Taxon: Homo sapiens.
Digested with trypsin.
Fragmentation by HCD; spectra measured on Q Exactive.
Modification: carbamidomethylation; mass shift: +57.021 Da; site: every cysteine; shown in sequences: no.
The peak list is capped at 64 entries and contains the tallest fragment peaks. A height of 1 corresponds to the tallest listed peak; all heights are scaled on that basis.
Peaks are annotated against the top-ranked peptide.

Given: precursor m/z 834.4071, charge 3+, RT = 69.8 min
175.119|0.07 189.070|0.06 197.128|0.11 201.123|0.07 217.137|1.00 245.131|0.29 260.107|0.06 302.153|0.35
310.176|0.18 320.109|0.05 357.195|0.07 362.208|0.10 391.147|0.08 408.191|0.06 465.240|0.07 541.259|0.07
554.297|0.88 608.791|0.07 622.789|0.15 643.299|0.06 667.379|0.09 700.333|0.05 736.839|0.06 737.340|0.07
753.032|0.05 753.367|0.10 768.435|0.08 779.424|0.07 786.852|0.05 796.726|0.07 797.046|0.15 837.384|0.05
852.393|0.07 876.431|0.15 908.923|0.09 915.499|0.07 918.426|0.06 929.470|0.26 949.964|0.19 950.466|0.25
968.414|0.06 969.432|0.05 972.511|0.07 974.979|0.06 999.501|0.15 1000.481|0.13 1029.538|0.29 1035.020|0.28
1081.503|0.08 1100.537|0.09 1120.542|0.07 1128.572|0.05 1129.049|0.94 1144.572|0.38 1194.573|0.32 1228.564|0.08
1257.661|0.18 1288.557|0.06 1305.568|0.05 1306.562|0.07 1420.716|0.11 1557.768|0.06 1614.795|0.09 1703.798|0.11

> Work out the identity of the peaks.
310.176 (y2+) | 554.297 (y4+) | 667.379 (y5+) | 768.435 (y6+) | 915.499 (y7+) | 972.511 (y8+) | 1029.538 (y9+) | 1144.572 (y10+) | 1257.661 (y11+) | 1420.716 (y12+) | 1557.768 (y13+) | 1614.795 (y14+) | 876.431 (y15++) | 949.964 (y16++) | 999.501 (y17++) | 1035.020 (y18++) | 1100.537 (y19++) | 1129.049 (y20++) | 753.032 (y20+++) | 1194.573 (y21++) | 245.131 (b2+) | 302.153 (b3+) | 1081.503 (b10+) | 541.259 (b10++) | 622.789 (b11++) | 736.839 (b13++) | 1120.542 (y20-NH3++) | 908.923 (b17-H2O++) | 217.137 (a2+) | 189.070 (MG internal) | 260.107 (GMA internal) | 320.109 (MGM internal) | 362.208 (FTL internal) | 391.147 (MGMA internal) | 408.191 (PFY internal) | 737.340 (b13++ isotope) | 753.367 (y20+++ isotope) | 950.466 (y16++ isotope)

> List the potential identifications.
1. IMGMAVFHGHYIDGGFTLPFYK (99%)